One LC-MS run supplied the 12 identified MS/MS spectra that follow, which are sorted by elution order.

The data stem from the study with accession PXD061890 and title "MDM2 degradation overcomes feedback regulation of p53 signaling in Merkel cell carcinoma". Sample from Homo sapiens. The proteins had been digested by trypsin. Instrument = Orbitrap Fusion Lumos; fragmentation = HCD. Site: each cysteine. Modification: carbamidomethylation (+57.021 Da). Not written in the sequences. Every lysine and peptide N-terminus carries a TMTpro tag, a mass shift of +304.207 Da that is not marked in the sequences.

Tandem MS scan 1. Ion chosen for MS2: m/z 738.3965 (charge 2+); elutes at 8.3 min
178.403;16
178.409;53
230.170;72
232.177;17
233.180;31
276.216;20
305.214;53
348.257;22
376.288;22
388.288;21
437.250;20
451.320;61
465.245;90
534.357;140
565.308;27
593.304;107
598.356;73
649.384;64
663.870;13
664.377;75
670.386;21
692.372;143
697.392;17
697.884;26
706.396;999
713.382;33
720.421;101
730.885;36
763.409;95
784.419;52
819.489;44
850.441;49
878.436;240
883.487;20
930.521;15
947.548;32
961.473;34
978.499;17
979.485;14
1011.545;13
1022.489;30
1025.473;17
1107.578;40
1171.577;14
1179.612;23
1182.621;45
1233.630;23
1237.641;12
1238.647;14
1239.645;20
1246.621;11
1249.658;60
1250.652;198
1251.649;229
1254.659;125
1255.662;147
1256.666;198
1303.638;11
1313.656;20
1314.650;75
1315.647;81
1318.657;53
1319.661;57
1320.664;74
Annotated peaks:
451.32: y1 +K
598.36: y2 +M(+15.99)
713.38: y3 +D
784.42: y4 +A
883.49: y5 +V
1011.55: y6 +Q
465.25: b1 +C
593.30: b2 +Q
692.37: b3 +V
763.41: b4 +A
878.44: b5 +D
1025.47: b6 +M(+15.99)
534.36: y2-CH4SO
649.38: y3-CH4SO
720.42: y4-CH4SO
819.49: y5-CH4SO
947.55: y6-CH4SO
961.47: b6-CH4SO
437.25: a1
565.31: a2
664.38: a3
850.44: a5
706.40: precursor-CH4SO++
305.21: whole tag
Rank 1: CQVADM(+15.99)K - 0.99
Molecular formula: C49[13C]14H108N12[15N]4O19S2
Monoisotopic mass: 1474.7769 Da
Organism: Homo sapiens

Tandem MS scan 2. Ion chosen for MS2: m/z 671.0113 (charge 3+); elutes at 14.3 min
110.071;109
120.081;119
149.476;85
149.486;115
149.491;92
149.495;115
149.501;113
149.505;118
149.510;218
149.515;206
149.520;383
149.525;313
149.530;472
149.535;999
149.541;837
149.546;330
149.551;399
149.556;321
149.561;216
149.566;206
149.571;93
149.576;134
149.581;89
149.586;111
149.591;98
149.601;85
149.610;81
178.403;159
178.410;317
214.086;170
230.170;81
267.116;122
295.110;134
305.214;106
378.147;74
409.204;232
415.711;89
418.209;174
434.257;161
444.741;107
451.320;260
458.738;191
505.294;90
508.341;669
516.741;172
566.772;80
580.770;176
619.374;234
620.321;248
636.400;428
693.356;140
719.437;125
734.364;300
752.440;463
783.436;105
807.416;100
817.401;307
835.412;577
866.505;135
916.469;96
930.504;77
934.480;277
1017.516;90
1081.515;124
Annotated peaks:
451.32: y1 +K
508.34: y2 +G
636.40: y3 +Q
783.44: y4 +M(+15.99)
930.50: y5 +F
434.26: b1 +E
505.29: b2 +A
620.32: b3 +D
734.36: b4 +N
835.41: b5 +T
934.48: b6 +V
1081.52: b7 +M(+15.99)
619.37: y3-NH3
719.44: y4-CH4SO
866.51: y5-CH4SO
817.40: b5-H2O
916.47: b6-H2O
1017.52: b7-CH4SO
807.42: a5
120.08: immonium F
305.21: whole tag
Rank 1: EADNTVM(+15.99)FM(+15.99)QGK - 0.99
Molecular formula: C73[13C]14H141N17[15N]4O28S2
Monoisotopic mass: 2010.0047 Da
Organism: Homo sapiens

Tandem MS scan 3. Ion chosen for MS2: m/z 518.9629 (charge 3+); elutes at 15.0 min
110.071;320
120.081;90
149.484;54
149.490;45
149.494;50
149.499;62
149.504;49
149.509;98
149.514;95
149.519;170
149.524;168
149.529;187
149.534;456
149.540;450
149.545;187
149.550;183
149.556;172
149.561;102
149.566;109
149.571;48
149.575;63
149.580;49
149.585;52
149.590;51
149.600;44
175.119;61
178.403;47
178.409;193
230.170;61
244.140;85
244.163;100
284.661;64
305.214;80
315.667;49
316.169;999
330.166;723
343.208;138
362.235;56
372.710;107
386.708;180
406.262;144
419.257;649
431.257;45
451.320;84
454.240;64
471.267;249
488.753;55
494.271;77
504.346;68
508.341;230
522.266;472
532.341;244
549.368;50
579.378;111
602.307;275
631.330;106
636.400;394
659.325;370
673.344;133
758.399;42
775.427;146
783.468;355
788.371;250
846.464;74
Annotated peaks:
451.32: y1 +K
508.34: y2 +G
579.38: y3 +A
636.40: y4 +G
783.47: y5 +F
362.24: b1 +G
522.27: b2 +C
659.33: b3 +H
330.17: b3++
386.71: b4++ +L
488.75: b6++ +FG
494.27: a2
631.33: a3
110.07: immonium H
120.08: immonium F
305.21: whole tag
Rank 1: GCHLFGAGK - 0.99
Molecular formula: C57[13C]14H113N15[15N]4O17S
Monoisotopic mass: 1553.8634 Da
Organism: Homo sapiens

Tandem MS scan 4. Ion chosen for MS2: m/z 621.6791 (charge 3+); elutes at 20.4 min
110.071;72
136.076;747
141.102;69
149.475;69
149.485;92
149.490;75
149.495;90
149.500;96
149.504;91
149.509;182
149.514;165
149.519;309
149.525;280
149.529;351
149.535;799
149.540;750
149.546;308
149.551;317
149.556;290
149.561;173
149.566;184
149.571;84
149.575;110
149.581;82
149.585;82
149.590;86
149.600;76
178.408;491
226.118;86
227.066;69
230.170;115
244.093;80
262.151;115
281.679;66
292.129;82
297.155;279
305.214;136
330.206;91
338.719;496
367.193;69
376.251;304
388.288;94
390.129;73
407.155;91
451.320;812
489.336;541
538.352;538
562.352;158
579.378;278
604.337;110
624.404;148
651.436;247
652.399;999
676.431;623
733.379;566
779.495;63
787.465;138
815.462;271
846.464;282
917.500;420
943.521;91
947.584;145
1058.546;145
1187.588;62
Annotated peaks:
451.32: y1 +K
579.38: y2 +Q
676.43: y3 +P
338.72: y3++
376.25: b1 +A
489.34: b2 +L
652.40: b3 +Y
815.46: b4 +Y
943.52: b5 +Q
1058.55: b6 +D
1187.59: b7 +E
562.35: y2-NH3
281.68: y2-NH3++
330.21: y3-NH3++
787.47: y4-H2O
624.40: a3
407.16: int YQD
136.08: immonium Y
305.21: whole tag
Rank 1: ALYYQDEPQK - 0.99
Molecular formula: C73[13C]14H133N15[15N]4O25
Monoisotopic mass: 1862.0071 Da
Organism: Homo sapiens

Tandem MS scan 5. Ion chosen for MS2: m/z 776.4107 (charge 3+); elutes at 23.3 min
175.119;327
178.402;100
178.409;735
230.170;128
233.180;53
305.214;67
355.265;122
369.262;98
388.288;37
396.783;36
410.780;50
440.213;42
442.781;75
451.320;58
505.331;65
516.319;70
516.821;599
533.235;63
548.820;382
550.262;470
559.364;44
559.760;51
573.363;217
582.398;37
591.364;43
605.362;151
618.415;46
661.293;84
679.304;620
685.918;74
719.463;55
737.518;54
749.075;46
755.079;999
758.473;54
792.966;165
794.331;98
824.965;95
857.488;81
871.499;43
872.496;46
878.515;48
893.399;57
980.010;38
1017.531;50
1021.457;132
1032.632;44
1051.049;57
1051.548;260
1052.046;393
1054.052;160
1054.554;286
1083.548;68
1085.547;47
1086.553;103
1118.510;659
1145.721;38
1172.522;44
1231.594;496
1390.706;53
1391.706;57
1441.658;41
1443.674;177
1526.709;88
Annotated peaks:
175.12: y1 +R
550.26: y4 +PYD
679.30: y5 +E
794.33: y6 +D
893.40: y7 +V
1021.46: y9 +GA
1118.51: y10 +P
559.76: y10++
1231.59: y11 +L
1443.67: y13 +PD
737.52: b1 +K
369.26: b1++
442.78: b2++ +M(+15.99)
548.82: b4++ +PD
605.36: b5++ +L
824.97: b10++
533.24: y4-NH3
661.29: y5-H2O
1526.71: y14-CH4SO
1032.63: b4-CH4SO
1145.72: b5-CH4SO
755.08: precursor-CH4SO+++
440.21: int PGAVD
305.21: whole tag
Rank 1: KM(+15.99)PDLPGAVDEPYDR - 0.99
Molecular formula: C90[13C]14H165N21[15N]4O32S
Monoisotopic mass: 2326.2124 Da
Organism: Homo sapiens

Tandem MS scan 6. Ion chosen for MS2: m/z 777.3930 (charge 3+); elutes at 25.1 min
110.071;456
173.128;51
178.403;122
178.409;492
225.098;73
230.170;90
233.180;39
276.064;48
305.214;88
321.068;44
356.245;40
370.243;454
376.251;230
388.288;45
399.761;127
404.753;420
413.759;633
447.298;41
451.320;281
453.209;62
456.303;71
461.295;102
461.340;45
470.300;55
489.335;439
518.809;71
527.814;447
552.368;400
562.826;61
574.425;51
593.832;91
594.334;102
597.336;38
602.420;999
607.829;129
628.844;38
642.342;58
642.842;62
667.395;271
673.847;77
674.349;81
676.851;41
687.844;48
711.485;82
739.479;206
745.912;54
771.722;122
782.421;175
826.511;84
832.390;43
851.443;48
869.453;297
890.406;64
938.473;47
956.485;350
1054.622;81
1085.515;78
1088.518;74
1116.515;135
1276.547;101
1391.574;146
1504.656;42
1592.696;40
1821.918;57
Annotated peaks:
451.32: y1 +K
552.37: y2 +T
667.40: y3 +D
782.42: y4 +D
869.45: y5 +S
956.49: y6 +S
1116.52: y7 +C
1276.55: y8 +C
1391.57: y9 +D
1504.66: y10 +I
376.25: b1 +A
489.34: b2 +I
602.42: b3 +L
739.48: b4 +H
370.24: b4++
826.51: b5 +S
413.76: b5++
470.30: b6++ +I
1054.62: b7 +D
527.81: b7++
607.83: b8++ +C
687.84: b9++ +C
832.39: b12++ +SSD
851.44: y5-H2O
938.47: y6-H2O
404.75: b5-H2O++
461.30: b6-H2O++
518.81: b7-H2O++
461.34: a2
574.43: a3
711.49: a4
771.72: precursor-NH3+++
225.10: int HS
276.06: int DC
321.07: int CC
453.21: int HSID
110.07: immonium H
305.21: whole tag
Rank 1: AILHSIDCCSSDDTK - 0.99
Molecular formula: C84[13C]14H162N22[15N]4O34S2
Monoisotopic mass: 2329.1539 Da
Organism: Homo sapiens

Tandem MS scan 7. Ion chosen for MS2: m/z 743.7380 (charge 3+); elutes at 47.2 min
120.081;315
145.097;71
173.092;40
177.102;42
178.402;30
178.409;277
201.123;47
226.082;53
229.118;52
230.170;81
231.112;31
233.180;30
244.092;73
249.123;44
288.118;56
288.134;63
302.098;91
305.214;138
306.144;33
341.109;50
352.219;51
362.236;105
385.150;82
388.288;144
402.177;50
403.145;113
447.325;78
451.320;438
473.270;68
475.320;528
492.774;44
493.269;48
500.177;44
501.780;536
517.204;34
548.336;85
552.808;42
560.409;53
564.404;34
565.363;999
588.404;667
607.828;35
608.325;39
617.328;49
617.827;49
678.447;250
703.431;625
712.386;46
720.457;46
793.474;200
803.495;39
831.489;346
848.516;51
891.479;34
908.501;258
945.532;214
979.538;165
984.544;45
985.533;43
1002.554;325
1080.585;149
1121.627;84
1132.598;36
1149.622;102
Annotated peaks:
451.32: y1 +K
565.36: y2 +N
678.45: y3 +I
793.47: y4 +D
908.50: y5 +D
979.54: y6 +A
1080.59: y7 +T
362.24: b1 +G
475.32: b2 +L
588.40: b3 +L
703.43: b4 +D
831.49: b5 +Q
945.53: b6 +N
1002.55: b7 +G
1149.62: b8 +F
548.34: y2-NH3
891.48: y5-NH3
984.54: b7-H2O
985.53: b7-NH3
1132.60: b8-NH3
447.33: a2
560.41: a3
803.50: a5
1121.63: a8
145.10: int TA-CO
173.09: int TA
201.12: int LD-CO
229.12: int LD
231.11: int FT-H2O
244.09: int DQ
249.12: int FT
288.12: int TAD
288.13: int GFT-H2O
302.10: int ADD
306.14: int GFT
403.15: int TADD
120.08: immonium F
305.21: whole tag
Rank 1: GLLDQNGFTADDINK - 0.99
Molecular formula: C85[13C]14H159N21[15N]4O32
Monoisotopic mass: 2228.1934 Da
Organism: Homo sapiens

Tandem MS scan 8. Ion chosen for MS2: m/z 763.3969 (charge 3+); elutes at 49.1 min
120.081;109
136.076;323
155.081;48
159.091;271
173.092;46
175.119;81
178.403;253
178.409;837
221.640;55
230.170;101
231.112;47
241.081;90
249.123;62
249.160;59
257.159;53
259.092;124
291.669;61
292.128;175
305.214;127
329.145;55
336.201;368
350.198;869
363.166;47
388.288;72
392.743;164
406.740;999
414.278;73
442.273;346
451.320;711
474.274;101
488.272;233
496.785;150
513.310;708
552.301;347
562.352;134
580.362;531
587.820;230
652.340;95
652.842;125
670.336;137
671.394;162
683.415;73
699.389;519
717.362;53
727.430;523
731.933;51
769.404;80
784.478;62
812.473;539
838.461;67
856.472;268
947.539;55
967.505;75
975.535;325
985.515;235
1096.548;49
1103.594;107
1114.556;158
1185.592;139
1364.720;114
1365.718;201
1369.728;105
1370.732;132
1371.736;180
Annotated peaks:
451.32: y1 +K
580.36: y2 +E
727.43: y3 +F
856.47: y4 +E
985.52: y5 +E
1114.56: y6 +E
1185.59: y7 +A
442.27: b1 +H
221.64: b1++
513.31: b2 +A
257.16: b2++
699.39: b3 +W
350.20: b3++
812.47: b4 +L
406.74: b4++
975.54: b5 +Y
488.27: b5++
1103.59: b6 +Q
552.30: b6++
587.82: b7++ +A
652.34: b8++ +E
562.35: y2-H2O
838.46: y4-H2O
967.51: y5-H2O
1096.55: y6-H2O
414.28: a1
671.39: a3
784.48: a4
947.54: a5
241.08: int EE-H2O
259.09: int EE
292.13: int YQ
329.15: int QAE
363.17: int YQA
120.08: immonium F
136.08: immonium Y
159.09: immonium W
305.21: whole tag
652.84: b8++ 13C
Rank 1: HAWLYQAEEEFEK - 0.99
Molecular formula: C94[13C]14H156N20[15N]4O30
Monoisotopic mass: 2287.1770 Da
Organism: Homo sapiens

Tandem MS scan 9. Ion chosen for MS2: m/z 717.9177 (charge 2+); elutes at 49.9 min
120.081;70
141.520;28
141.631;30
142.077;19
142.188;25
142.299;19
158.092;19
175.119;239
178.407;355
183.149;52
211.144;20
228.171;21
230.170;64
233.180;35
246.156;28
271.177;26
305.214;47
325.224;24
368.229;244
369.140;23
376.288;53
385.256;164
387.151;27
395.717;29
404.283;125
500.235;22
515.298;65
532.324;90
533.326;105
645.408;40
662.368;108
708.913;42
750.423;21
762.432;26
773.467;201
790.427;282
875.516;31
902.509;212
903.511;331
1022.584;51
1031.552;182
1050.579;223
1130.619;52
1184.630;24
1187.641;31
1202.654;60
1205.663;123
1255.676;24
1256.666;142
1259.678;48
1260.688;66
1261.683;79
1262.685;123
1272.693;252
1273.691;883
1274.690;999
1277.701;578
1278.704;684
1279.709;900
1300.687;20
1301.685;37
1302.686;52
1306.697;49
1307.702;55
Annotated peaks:
175.12: y1 +R
385.26: y3 +PL
532.32: y4 +F
645.41: y5 +L
773.47: y6 +Q
902.51: y7 +E
1031.55: y8 +E
404.28: b1 +V
533.33: b2 +E
662.37: b3 +E
790.43: b4 +Q
903.51: b5 +L
1050.58: b6 +F
158.09: y1-NH3
271.18: y2-NH3
368.23: y3-NH3
515.30: y4-NH3
376.29: a1
762.43: a4
875.52: a5
1022.58: a6
708.91: precursor-H2O++
369.14: int EEQ-H2O
387.15: int EEQ
500.24: int EEQL
120.08: immonium F
305.21: whole tag
Rank 1: VEEQLFPLR - 0.99
Molecular formula: C60[13C]7H108N14[15N]2O18
Monoisotopic mass: 1433.8203 Da
Organism: Homo sapiens

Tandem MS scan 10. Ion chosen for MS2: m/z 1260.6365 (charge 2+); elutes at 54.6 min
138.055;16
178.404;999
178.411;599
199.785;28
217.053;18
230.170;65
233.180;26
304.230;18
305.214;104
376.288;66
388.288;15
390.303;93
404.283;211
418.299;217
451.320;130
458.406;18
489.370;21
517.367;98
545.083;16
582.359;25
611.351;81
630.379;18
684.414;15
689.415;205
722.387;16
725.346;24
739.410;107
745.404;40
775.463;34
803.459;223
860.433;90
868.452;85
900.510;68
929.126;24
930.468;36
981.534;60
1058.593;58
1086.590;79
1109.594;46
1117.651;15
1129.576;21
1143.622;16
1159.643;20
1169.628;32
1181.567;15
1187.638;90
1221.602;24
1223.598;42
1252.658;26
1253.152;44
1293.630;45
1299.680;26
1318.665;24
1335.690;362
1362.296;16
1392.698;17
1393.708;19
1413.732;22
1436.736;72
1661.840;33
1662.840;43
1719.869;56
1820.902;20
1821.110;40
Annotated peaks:
451.32: y1 +K
582.36: y2 +M
930.47: y5 +SCT
1221.60: y8 +GSF
418.30: b1 +L
630.38: b3 +PD
745.40: b4 +D
860.43: b5 +D
1129.58: b8 +PTA
1299.68: b10 +VA
390.30: a1
305.21: whole tag
Rank 1: LPDDDPTAVAGSFSCTMK - 0.90
Molecular formula: C96[13C]14H176N22[15N]4O36S2
Monoisotopic mass: 2519.2533 Da
Organism: Homo sapiens

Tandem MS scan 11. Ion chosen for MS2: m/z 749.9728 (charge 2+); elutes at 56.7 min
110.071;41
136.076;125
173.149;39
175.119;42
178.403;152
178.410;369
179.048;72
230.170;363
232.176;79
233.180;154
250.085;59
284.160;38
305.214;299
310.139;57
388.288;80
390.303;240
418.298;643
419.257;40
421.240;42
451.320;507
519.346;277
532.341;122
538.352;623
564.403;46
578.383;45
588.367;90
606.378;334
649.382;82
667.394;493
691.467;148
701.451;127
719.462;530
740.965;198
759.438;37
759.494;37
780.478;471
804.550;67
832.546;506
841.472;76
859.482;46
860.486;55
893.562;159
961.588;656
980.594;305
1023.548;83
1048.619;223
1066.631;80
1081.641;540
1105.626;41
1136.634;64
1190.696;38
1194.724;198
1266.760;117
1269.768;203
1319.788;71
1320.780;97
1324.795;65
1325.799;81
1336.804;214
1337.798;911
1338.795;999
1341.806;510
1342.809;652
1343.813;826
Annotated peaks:
451.32: y1 +K
538.35: y2 +S
667.39: y3 +E
780.48: y4 +L
893.56: y5 +L
980.59: y6 +S
1081.64: y7 +T
418.30: b1 +L
519.35: b2 +T
606.38: b3 +S
719.46: b4 +L
832.55: b5 +L
961.59: b6 +E
1048.62: b7 +S
649.38: y3-H2O
588.37: b3-H2O
701.45: b4-H2O
390.30: a1
578.38: a3
691.47: a4
804.55: a5
740.97: precursor-H2O++
305.21: whole tag
Rank 1: LTSLLESK - 0.99
Molecular formula: C55[13C]14H121N11[15N]4O20
Monoisotopic mass: 1497.9263 Da
Organism: Homo sapiens

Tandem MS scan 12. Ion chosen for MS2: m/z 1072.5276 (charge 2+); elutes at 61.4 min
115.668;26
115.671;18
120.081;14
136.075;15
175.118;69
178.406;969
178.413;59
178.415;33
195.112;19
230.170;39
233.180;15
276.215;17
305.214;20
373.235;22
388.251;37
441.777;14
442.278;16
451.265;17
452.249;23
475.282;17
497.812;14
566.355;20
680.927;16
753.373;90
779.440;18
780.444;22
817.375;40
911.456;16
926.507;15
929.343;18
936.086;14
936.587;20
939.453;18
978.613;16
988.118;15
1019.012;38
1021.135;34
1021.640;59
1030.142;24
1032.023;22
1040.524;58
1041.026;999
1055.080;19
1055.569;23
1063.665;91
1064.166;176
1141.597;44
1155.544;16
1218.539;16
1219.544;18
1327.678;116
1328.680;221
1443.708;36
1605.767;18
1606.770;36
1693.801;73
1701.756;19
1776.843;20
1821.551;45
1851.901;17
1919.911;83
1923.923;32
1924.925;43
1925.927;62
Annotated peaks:
175.12: y1 +R
451.27: y3 +YL
779.44: y6 +NTL
926.51: y7 +F
1141.60: y9 +SQ
1327.68: y10 +W
1605.77: y12 +YD
452.25: b1 +M(+15.99)
817.38: b4 +SYD
1218.54: b7 +WSQ
475.28: b2-CH4SO
753.37: b4-CH4SO
939.45: b5-CH4SO
1040.52: precursor-CH4SO++
120.08: immonium F
136.08: immonium Y
305.21: whole tag
1219.54: b7 13C
Rank 1: M(+15.99)SYDWSQFNTLYLR - 0.90
Molecular formula: C92[13C]7H143N21[15N]2O28S
Monoisotopic mass: 2143.0369 Da
Organism: Homo sapiens